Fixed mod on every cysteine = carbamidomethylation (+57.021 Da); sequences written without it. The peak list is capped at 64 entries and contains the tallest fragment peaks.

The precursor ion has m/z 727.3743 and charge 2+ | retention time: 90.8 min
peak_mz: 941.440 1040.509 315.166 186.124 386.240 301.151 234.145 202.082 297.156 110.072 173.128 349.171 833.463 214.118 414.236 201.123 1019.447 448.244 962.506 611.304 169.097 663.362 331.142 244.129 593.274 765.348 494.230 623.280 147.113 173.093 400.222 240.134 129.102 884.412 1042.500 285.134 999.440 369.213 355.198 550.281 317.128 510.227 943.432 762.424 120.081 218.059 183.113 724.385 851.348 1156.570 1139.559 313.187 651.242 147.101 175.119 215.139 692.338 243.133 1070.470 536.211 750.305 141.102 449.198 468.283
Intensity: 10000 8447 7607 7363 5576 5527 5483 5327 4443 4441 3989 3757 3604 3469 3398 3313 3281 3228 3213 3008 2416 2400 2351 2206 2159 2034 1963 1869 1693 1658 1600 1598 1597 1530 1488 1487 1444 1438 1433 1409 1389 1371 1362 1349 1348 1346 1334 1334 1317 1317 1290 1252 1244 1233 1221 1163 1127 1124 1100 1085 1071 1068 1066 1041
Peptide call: ISNVVGCLYVDSK
Confidence: near certain
Modified residues: only the fixed ones
Formula: C63H104N16O21S
Precursor error: +4.0 ppm
Matched intensity: 50%
Cleavages seen: 11 of 12
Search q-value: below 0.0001
Measured neutral mass: 1452.734 Da
Order not shown by the fragments: I1-S2
Ion assignments:
y1-H2O: 129.10
y1: 147.11
a2: 173.13
b2-H2O: 183.11
b2: 201.12
y2: 234.15
b3-H2O: 297.16
int SNV: 301.15
int NVV: 313.19
b3: 315.17
int VGC: 317.13
int GCL: 331.14
y3: 349.17
a4: 386.24
int SNVV: 400.22
b4: 414.24
y4: 448.24
y5: 611.30
y6: 724.39
y7: 884.41
y8: 941.44
y9: 1040.51

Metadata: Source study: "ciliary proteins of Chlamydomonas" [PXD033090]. The sample under study is from Chlamydomonas reinhardtii. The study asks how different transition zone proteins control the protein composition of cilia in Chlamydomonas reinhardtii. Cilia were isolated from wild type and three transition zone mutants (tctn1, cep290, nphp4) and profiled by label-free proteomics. Recorded for this sample: strain: 21gr (CC-1690, mt+); genotype: wild type; material: cilia. For digestion, trypsin was used. Fragmentation by HCD; spectra measured on Q Exactive HF.